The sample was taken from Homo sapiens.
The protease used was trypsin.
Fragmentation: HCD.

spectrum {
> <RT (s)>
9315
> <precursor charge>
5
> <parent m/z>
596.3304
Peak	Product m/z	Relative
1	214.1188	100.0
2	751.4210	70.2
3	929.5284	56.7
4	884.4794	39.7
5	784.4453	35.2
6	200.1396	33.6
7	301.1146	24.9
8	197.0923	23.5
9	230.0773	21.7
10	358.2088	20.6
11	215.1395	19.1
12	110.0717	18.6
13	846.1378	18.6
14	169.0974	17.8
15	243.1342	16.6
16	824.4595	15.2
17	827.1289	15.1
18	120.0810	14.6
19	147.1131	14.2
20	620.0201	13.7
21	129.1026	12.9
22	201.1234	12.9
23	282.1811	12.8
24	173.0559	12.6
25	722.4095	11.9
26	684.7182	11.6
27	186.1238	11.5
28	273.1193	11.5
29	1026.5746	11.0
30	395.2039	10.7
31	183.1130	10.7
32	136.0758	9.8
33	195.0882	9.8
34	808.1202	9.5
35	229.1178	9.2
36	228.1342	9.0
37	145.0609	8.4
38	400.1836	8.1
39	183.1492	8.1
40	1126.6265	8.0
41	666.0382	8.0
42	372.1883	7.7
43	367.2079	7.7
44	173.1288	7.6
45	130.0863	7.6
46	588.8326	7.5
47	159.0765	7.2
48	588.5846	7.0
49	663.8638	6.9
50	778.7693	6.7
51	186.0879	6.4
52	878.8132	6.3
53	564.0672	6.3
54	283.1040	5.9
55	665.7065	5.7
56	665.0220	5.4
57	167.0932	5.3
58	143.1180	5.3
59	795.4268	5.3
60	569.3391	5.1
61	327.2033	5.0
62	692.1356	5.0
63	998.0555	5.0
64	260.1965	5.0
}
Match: VNIN[Deamidated]GGAVSLGHPIGMSGARIVGHLTHALK (good)
Mods: deamidation on N4
Theoretical neutral mass: 2976.6080 Da
Share of listed intensity explained: 79%
Bond coverage: 15 of 29
Protein's organism: Homo sapiens
Measured neutral mass: 2976.616 Da
Marked peaks: [(110.0717, "immonium H"), (129.1026, "y(1)-H2O+"), (130.0863, "y(1)-NH3+"), (145.0609, "internal SG"), (147.1131, "y(1)+"), (167.0932, "internal GH-CO"), (173.0559, "internal N[Deamidated]G"), (173.1288, "internal SL-CO"), (183.1130, "internal SL-H2O"), (186.0879, "internal GGA"), (186.1238, "a(2)+"), (195.0882, "internal GH"), (197.0923, "b(2)-NH3+"), (200.1396, "internal NI-CO"), (201.1234, "internal SL"), (214.1188, "b(2)+"), (215.1395, "internal LT"), (228.1342, "internal NI"), (229.1178, "internal IN[Deamidated]"), (230.0773, "internal N[Deamidated]GG"), (260.1965, "y(2)+"), (301.1146, "internal N[Deamidated]GGA"), (327.2033, "b(3)+"), (395.2039, "internal SLGH"), (400.1836, "internal NIN[Deamidated]G"), (569.3391, "y(5)+"), (620.0201, "y(18)+++"), (665.7065, "y(19)+++"), (666.0382, "y(19)+++ isotope"), (684.7182, "y(20)+++"), (722.4095, "y(21)+++"), (751.4210, "y(22)+++"), (784.4453, "y(23)+++"), (808.1202, "y(24)+++"), (824.4595, "y(16)++"), (827.1289, "y(25)+++"), (846.1378, "y(26)+++"), (884.4794, "y(27)+++"), (929.5284, "y(18)++"), (998.0555, "y(19)++"), (1026.5746, "y(20)++"), (1126.6265, "y(22)++")]